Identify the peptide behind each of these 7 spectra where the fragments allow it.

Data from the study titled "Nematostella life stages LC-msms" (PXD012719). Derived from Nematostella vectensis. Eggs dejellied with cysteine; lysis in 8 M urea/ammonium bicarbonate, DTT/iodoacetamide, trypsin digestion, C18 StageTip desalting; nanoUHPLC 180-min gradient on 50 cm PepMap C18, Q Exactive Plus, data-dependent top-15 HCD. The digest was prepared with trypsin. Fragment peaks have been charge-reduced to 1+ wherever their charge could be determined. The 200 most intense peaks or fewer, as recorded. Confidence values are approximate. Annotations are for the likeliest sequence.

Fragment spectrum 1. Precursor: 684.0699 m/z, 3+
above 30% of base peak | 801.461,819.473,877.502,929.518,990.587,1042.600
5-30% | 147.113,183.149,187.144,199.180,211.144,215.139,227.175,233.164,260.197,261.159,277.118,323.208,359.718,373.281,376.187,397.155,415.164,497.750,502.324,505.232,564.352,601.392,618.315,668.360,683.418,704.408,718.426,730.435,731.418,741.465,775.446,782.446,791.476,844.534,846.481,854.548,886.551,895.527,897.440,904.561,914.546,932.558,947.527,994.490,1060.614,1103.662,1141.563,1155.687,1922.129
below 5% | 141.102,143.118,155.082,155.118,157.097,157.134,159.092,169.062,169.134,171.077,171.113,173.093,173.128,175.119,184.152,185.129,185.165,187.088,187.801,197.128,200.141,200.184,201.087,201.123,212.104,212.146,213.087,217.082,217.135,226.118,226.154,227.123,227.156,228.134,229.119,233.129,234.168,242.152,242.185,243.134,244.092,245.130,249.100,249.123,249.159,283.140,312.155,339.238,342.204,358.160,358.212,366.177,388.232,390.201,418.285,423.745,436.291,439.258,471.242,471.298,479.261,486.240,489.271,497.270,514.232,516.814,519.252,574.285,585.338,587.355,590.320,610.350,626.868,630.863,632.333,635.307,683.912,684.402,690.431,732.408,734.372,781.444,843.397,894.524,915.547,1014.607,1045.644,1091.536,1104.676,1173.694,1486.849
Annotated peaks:
877.502 y7
990.587 y8
1042.600 b12-H2O
929.518 b11-H2O
947.527 b11
1060.614 b12
730.435 y6
601.392 y5
199.180 int(LI-CO)
564.352 b6
227.175 int(LI)
323.208 int(PPK)
211.144 int(IP)
183.149 int(IP-CO)
373.281 y3
846.481 b10
147.113 y1
187.144 y3++
260.197 y2
233.164 int(IF-CO)
277.118 int(FE)
502.324 y4
718.426 b8
1922.129 y18
505.232 int(FEVE)
1155.687 b13-H2O
261.159 int(IF)
215.139 int(TL)
359.718 b8++
1103.662 y9
775.446 b9
376.187 int(FEV)
226.154 int(PK)
197.128 int(TL-H2O)
1486.849 y14
436.291 int(PPKI)
342.204 int(VEL)
229.119 int(EV)
587.355 b13++
243.134 int(EL)
212.146 int(IP) M+1
388.232 b9++
471.242 int(EVEL)
358.160 int(EVE)
249.123 int(FE-CO)
390.201 int(IFE)
201.123 int(EV-CO)
339.238 int(PKI)
226.118 b3
690.431 a8
423.745 b10++
283.140 int(PGGA)
439.258 y7++
173.093 int(AT)
184.152 int(IP-CO) M+1
489.271 int(IFEV)
497.270 int(PGGATL)
217.135 b5-H2O++
1173.694 b13
212.104 int(PGG)
242.185 y2-H2O
200.184 int(LI-CO) M+1
234.168 int(IF-CO) M+1
155.082 int(PG)
227.156 int(PK) M+1
227.123 b3 M+1
Proposed peptides:
  GAPPKIPGGATLIFEVELLK (very strong, 99%)

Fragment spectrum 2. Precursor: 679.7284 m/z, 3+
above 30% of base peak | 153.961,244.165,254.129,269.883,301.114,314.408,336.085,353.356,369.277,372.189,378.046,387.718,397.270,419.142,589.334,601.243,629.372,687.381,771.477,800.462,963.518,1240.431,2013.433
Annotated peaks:
687.381 y6
301.114 b3
800.462 y7
372.189 y3-NH3
Proposed peptides:
  ANDVVVLTAQILLNALQNK (weak, 60%)

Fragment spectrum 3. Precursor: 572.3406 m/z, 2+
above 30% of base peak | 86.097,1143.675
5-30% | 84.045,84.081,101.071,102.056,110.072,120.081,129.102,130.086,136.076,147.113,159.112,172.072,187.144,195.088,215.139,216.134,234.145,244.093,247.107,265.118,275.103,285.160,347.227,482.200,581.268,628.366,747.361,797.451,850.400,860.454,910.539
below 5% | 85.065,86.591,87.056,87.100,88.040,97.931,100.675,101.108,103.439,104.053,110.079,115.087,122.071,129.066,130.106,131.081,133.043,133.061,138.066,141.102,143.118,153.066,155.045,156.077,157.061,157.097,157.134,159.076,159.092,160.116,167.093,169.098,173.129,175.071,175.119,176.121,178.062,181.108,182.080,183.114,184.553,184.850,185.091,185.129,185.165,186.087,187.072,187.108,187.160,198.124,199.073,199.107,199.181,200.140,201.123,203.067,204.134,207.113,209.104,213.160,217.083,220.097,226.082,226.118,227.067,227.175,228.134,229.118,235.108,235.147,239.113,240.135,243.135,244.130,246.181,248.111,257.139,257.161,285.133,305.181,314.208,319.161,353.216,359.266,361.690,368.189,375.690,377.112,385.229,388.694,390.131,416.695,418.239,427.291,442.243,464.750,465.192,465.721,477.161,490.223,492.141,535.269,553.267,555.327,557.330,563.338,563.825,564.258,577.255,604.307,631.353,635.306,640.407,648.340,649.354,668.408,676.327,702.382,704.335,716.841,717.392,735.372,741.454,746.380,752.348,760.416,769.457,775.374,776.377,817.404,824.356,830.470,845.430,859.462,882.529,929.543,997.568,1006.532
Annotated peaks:
1143.675 prec
86.097 Imm-L/I
147.113 y1
129.102 y1-H2O
187.144 a2
84.081 Imm-K-NH3
130.086 y1-NH3
215.139 b2
314.208 b3
717.392 y6
88.040 Imm-D
997.568 b9
87.100 Imm-L/I M+1
830.470 y7
418.239 y3
563.338 prec-H2O++
929.543 y8
563.825 prec-NH3++
101.108 Imm-K
604.307 y5
427.291 b4
130.106 y1-H2O M+1
Proposed peptides:
  TLVIIADDRK (moderate, 70%)
  LRDVAIEISK (very weak, 10%)

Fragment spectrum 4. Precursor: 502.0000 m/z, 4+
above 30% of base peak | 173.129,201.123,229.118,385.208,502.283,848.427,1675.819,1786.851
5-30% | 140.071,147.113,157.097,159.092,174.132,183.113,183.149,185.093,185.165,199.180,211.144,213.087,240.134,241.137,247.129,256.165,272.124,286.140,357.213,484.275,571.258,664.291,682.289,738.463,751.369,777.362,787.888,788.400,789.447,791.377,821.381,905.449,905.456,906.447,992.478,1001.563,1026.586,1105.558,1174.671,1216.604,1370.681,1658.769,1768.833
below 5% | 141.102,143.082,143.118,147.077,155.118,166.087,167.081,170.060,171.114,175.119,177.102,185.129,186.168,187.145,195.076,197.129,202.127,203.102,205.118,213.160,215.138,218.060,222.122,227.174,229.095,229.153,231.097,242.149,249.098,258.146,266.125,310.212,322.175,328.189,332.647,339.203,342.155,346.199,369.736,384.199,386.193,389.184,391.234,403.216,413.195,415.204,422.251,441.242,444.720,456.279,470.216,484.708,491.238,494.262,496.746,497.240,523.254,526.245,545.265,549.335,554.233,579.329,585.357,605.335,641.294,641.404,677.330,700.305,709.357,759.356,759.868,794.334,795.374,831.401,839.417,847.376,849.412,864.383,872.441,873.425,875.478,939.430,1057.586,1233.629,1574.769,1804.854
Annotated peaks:
173.129 a2
1786.851 y16-H2O
848.427 y7
201.123 b2
1675.819 y15
992.478 y9
1216.604 y11-NH3
751.369 y6
147.113 y1
905.449 y8
1370.681 y12
174.132 a2 M+1
183.113 b2-H2O
1105.558 y10
787.888 y14++
906.447 y8 M+1
258.146 y2-H2O
1804.854 y16
831.401 y7-NH3
1574.769 y14
496.746 y9++
470.216 int(GFHQ)
413.195 int(FHQ)
342.155 int(GFH)
1233.629 y11
579.329 y4
677.330 y5-NH3
202.127 b2 M+1
Proposed peptides:
  TVETGFHQLSGPGDRFEK (very strong, 99%)

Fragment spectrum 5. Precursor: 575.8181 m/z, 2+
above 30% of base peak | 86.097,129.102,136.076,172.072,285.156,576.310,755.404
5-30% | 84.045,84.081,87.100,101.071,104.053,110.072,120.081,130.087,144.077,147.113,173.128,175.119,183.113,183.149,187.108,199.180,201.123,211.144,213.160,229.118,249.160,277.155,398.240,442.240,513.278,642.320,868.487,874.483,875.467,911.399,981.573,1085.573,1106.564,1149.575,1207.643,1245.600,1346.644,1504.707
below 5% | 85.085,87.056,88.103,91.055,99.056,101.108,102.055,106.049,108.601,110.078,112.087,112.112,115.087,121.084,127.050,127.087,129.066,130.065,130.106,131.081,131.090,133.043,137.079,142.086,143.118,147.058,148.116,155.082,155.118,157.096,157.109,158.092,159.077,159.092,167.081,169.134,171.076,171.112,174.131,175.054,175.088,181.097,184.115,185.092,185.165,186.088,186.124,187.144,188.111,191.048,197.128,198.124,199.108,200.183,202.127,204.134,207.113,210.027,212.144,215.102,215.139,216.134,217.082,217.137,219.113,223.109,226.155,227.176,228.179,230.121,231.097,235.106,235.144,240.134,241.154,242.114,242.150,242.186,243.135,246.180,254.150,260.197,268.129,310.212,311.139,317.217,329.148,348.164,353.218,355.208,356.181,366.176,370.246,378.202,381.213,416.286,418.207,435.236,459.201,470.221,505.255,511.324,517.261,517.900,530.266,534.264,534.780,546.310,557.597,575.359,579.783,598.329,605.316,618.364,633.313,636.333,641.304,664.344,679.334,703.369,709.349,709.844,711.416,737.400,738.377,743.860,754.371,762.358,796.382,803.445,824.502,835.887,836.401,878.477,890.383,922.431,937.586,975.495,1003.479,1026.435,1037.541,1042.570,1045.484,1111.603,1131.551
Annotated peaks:
86.097 Imm-L/I
129.102 y1-H2O
136.076 Imm-Y
249.160 a2
84.081 Imm-K-NH3
147.113 y1
277.155 b2
130.087 y1-NH3
87.100 Imm-L/I M+1
84.045 Imm-Q-NH3
187.108 y2-NH3
874.483 y9
101.071 Imm-Q
104.053 Imm-M
130.106 y1-H2O M+1
204.134 y2
803.445 y8
317.217 y3
137.079 Imm-Y M+1
1037.541 y10
148.116 y1 M+1
416.286 y4
85.085 Imm-K-NH3 M+1
618.364 y6
131.090 y1-NH3 M+1
186.124 y2-H2O
88.103 Imm-L/I M+2
101.108 Imm-K
188.111 y2-NH3 M+1
Proposed peptides:
  IYAGQMAVLGK (very strong, 99%)

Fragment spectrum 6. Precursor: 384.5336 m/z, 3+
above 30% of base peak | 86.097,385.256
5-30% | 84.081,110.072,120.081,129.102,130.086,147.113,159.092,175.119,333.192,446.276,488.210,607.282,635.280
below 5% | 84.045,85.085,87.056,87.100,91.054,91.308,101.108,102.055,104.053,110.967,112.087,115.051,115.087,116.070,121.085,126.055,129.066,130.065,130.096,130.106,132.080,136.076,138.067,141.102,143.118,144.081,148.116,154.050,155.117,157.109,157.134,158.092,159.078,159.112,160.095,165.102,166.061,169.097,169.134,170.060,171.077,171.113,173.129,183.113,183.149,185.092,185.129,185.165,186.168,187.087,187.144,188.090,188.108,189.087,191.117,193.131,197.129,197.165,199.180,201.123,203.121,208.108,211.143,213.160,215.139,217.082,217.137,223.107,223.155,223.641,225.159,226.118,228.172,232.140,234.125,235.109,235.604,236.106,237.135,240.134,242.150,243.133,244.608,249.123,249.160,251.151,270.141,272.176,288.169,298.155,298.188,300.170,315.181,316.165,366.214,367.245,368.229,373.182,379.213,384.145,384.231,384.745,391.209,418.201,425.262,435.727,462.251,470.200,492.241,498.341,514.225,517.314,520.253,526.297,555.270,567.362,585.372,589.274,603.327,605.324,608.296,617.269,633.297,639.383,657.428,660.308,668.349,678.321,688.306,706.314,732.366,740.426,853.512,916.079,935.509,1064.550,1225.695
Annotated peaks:
86.097 Imm-L/I
120.081 Imm-F
607.282 a5
159.092 Imm-W
333.192 y2
147.113 y1
84.081 Imm-K-NH3
129.102 y1-H2O
488.210 b4
446.276 y3
130.086 y1-NH3
635.280 b5
678.321 a6
517.314 y4
706.314 b6
272.176 int(LW-CO)
84.045 Imm-E-H2O
244.608 b4++
935.509 y7
102.055 Imm-E
316.165 y2-NH3
1064.550 y8
189.087 a2
121.085 Imm-F M+1
300.170 int(LW)
87.100 Imm-L/I M+1
157.134 int(AL-CO)
112.087 Imm-R-NH3
223.641 y3++
160.095 Imm-W M+1
617.269 b5-H2O
688.306 b6-H2O
373.182 b3
217.082 b2
185.129 int(AL)
315.181 y2-H2O
470.200 b4-H2O
148.116 y1 M+1
235.604 b4-H2O++
101.108 Imm-K
85.085 Imm-K-NH3 M+1
Proposed peptides:
  SERDFALWK (very strong, 99%)

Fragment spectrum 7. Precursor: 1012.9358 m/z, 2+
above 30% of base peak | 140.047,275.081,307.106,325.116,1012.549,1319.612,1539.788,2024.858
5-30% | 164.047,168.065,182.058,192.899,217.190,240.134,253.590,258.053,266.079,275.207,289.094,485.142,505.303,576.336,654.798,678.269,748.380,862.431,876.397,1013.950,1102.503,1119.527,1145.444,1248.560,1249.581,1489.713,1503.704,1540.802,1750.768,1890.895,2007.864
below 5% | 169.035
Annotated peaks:
2024.858 prec
1319.612 y12
275.081 b2
1248.560 y11
576.336 y5
1489.713 y14
1102.503 y10-NH3
1119.527 y10
862.431 y8
748.380 y7
275.207 y2
1750.768 y16
258.053 b2-NH3
505.303 y4
1145.444 b10-H2O
Proposed peptides:
  NC[Carbamidomethyl]TC[Carbamidomethyl]GLAEQENGDATEKK (very strong, 99%)